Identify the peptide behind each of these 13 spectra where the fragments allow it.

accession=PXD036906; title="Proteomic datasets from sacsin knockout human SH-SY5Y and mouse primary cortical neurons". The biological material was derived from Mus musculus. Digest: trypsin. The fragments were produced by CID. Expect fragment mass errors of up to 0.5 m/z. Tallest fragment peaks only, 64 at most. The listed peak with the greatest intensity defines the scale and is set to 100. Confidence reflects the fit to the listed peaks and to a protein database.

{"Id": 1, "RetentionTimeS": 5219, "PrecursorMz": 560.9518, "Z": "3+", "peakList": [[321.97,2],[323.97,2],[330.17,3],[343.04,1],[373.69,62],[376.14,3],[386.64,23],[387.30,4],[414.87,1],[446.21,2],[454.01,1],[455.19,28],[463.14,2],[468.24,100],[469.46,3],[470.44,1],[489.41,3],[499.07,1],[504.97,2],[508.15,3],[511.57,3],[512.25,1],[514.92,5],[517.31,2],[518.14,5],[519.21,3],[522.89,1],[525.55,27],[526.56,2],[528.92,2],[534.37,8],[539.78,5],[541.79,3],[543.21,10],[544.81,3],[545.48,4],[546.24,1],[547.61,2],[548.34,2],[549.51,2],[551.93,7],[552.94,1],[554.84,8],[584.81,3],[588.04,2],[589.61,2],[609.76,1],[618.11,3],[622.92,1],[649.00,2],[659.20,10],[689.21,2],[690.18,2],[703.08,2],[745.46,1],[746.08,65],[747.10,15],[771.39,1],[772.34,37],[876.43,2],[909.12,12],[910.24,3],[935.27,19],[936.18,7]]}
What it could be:
* (tmt)-LGC(cam)VLYPDAC(cam)QR, 0.98
Explained peaks: y6++ at 373.69; b5++ at 386.64; y7++ at 455.19; b6++ at 468.24; y8++ at 511.57; y5 at 649.00; b4 at 659.20; y6 at 746.08; y6 isotope at 747.10; b5 at 772.34; y7 at 909.12; y7 isotope at 910.24; b6 at 935.27; b6 isotope at 936.18

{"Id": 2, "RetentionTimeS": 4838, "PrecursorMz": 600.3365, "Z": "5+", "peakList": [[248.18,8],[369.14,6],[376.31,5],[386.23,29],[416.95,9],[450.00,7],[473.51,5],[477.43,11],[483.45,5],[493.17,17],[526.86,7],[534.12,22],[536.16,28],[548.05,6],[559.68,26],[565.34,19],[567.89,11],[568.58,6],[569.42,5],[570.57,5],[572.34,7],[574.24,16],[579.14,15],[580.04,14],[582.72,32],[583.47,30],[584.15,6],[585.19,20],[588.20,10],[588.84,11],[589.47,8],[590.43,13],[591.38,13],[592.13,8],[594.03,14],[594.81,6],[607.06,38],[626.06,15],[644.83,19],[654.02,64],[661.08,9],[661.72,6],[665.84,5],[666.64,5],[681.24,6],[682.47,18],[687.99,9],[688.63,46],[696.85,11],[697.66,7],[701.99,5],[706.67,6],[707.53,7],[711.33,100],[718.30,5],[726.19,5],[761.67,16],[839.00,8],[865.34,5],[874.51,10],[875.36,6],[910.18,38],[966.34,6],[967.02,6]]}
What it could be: none found

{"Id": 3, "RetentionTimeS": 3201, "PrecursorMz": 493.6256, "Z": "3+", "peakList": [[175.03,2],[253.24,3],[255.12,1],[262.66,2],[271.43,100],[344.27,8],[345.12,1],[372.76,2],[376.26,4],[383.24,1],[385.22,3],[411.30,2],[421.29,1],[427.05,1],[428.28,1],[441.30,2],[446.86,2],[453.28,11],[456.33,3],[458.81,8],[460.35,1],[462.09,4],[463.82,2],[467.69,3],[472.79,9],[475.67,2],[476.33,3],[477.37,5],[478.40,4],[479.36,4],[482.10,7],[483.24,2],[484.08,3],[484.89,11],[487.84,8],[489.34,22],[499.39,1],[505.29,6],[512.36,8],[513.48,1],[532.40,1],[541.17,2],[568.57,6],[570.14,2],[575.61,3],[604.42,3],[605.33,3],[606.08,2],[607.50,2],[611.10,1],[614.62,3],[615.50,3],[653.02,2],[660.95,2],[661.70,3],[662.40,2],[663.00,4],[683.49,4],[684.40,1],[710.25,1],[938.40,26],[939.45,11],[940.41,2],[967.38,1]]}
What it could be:
* (tmt)-NPAPTIDIRPR, 0.85
Explained peaks: y1 at 175.03; y4++ at 271.43; b1 at 344.27; y6++ at 385.22; b3 at 512.36; b3 isotope at 513.48; y10++ at 568.57; b9++ at 604.42; b7 at 938.40; b7 isotope at 939.45

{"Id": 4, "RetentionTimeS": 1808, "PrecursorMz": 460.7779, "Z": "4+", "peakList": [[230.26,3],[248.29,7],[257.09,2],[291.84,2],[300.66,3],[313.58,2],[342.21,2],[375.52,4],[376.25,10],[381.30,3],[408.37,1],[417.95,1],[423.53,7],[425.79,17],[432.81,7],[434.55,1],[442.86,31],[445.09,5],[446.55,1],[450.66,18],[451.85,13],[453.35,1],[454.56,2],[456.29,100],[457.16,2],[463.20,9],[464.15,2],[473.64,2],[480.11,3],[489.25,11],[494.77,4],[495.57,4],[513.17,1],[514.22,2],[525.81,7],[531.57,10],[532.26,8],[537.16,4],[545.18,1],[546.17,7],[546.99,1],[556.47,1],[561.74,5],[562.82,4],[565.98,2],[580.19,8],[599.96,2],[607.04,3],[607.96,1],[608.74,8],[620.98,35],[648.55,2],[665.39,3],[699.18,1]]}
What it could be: no reliable match

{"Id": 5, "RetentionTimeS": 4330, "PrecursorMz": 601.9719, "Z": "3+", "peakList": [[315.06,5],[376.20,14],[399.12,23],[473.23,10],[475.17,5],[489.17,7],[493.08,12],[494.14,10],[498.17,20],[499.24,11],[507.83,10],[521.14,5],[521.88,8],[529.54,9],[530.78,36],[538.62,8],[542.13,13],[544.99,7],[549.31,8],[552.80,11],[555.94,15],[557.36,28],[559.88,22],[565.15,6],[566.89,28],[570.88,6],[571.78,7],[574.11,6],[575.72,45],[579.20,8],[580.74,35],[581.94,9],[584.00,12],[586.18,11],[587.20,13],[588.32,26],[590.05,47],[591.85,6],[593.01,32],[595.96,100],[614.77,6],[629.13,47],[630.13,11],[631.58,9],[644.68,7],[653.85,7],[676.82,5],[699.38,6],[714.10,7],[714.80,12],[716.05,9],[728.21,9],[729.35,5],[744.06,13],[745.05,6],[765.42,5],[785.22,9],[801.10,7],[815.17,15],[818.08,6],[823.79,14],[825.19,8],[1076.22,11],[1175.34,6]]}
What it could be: no peptide assigned

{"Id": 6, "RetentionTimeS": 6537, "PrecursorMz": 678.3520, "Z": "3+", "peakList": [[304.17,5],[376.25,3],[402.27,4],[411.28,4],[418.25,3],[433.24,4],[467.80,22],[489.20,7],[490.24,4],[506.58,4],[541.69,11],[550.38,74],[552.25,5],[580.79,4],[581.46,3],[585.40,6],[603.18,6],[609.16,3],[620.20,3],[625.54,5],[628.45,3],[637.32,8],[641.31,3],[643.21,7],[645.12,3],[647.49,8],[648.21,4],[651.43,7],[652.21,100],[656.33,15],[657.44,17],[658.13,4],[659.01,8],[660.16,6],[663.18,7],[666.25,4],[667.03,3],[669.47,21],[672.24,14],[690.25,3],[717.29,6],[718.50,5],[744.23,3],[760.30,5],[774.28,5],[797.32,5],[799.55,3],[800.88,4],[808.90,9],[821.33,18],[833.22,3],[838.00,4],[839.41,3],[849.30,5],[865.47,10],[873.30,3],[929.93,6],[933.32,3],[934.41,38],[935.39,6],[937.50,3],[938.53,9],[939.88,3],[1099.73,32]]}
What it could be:
* (tmt)-MELEADNAGITEILER, 0.90
Explained peaks: y2 at 304.17; b10++ at 637.32; y12++ at 651.43; y6 at 760.30; b13++ at 808.90; b14++ at 865.47

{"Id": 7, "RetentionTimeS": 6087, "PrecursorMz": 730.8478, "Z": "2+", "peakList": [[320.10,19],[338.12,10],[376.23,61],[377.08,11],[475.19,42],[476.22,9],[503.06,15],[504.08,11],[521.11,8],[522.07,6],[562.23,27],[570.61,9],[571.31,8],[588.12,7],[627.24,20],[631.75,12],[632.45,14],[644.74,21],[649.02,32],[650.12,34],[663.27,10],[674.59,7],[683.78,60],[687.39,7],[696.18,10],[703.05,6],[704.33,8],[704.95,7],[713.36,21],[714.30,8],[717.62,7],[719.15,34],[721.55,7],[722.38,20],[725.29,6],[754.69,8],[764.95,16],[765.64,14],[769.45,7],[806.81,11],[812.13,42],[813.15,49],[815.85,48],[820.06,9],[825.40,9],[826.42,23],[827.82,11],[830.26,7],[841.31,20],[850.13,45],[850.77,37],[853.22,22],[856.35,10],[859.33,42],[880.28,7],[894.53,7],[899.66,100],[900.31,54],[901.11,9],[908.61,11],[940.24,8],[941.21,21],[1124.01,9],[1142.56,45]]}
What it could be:
* (ac)-MLSFQYPDVYR, 0.40
Explained peaks: y2 at 338.12; b4-H2O at 503.06; b4 at 521.11; y5 at 649.02; precursor-H2O++ at 721.55; y6 at 812.13; y7 at 940.24

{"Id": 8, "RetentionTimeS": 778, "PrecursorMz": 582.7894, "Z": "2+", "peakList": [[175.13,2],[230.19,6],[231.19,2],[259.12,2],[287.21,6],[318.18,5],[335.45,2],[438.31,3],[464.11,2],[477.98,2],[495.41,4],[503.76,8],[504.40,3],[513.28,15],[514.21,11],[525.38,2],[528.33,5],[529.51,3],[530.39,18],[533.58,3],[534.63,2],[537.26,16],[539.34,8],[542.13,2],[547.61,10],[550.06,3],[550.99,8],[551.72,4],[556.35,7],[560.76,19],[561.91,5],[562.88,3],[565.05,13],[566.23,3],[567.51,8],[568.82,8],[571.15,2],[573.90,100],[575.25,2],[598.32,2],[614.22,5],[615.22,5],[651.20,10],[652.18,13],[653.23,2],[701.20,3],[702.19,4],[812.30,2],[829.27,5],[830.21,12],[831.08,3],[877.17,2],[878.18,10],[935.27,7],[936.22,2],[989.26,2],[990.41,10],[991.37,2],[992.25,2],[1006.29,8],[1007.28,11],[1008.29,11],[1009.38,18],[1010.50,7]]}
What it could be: unassigned

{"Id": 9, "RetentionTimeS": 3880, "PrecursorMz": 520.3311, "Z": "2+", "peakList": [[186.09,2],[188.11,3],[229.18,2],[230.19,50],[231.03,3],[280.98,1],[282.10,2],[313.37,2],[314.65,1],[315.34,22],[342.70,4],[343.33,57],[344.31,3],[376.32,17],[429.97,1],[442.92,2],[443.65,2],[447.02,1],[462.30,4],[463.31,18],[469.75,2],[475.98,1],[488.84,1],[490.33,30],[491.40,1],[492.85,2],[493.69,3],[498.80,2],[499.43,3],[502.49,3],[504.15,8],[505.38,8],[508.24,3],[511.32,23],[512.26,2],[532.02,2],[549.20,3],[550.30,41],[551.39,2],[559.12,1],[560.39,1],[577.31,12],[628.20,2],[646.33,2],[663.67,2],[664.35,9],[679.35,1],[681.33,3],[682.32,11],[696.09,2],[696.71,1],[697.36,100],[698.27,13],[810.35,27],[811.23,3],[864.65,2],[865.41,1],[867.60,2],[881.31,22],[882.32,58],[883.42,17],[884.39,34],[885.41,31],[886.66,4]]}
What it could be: unassigned

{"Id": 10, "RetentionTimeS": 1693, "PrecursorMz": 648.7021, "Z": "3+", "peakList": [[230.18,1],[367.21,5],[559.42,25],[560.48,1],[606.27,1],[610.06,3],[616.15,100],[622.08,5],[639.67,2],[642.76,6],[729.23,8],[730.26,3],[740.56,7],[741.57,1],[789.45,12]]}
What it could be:
* (tmt)-HPPVS(ph)PGK(tmt)TEK(tmt), 0.85
Explained peaks: b1 at 367.21; y6++ at 559.42; precursor-H3PO4+++ at 616.15; b5-H3PO4 at 729.23; b5-H3PO4 isotope at 730.26; y10-H3PO4++ at 740.56; y10++ at 789.45

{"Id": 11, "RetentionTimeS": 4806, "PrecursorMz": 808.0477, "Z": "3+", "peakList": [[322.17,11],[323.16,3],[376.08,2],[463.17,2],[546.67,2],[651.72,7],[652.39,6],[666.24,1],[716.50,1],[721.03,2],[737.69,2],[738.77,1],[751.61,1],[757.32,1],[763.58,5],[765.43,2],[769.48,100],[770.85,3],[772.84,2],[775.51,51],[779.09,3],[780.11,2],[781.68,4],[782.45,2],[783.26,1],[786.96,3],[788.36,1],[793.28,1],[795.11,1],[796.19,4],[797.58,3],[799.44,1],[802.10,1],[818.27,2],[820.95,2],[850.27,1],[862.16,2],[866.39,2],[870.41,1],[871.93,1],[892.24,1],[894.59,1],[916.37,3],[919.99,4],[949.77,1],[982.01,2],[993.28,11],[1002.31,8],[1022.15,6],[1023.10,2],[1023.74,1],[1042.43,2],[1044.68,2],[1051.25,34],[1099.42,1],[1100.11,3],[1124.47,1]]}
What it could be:
* (tmt)-DSAYISSS(ph)PLGSHQVFDFR, 0.60
* (tmt)-DSAYISS(ph)SPLGSHQVFDFR, 0.15
* (tmt)-DSAYIS(ph)SSPLGSHQVFDFR, 0.15
Explained peaks, taking the likeliest candidate: y2 at 322.17; y11++ at 651.72; precursor-H3PO4+++ at 775.51; y13++ at 779.09; b13-H2O++ at 797.58; b15++ at 919.99; b16++ at 993.28; b17-H3PO4++ at 1002.31; b17++ at 1051.25

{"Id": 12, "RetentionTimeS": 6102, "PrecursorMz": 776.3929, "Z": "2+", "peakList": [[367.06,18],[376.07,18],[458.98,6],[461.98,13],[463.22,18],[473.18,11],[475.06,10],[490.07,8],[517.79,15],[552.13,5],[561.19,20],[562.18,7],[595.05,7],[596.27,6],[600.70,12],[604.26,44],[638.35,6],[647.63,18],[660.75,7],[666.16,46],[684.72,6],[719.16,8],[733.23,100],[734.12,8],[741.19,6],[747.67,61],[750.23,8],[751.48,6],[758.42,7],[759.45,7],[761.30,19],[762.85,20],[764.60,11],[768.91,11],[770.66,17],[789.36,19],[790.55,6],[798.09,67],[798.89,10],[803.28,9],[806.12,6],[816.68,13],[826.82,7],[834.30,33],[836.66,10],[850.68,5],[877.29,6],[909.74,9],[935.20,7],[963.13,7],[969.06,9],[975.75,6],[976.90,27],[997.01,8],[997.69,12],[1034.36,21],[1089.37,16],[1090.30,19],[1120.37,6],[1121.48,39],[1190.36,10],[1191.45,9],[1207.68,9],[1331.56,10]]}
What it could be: none found

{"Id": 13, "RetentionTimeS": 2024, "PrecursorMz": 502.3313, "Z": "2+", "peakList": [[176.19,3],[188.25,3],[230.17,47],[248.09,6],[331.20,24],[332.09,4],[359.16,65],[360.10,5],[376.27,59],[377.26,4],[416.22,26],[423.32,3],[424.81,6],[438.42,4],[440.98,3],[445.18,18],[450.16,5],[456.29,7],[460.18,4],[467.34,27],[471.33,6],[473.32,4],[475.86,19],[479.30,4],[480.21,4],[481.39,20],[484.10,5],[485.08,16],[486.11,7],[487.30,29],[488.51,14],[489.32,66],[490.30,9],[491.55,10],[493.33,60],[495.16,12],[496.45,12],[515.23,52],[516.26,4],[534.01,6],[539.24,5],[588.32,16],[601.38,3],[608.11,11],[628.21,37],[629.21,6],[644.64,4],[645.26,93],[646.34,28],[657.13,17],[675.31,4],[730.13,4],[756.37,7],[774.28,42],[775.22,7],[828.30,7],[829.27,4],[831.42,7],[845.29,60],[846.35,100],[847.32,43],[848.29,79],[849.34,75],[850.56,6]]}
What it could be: unassigned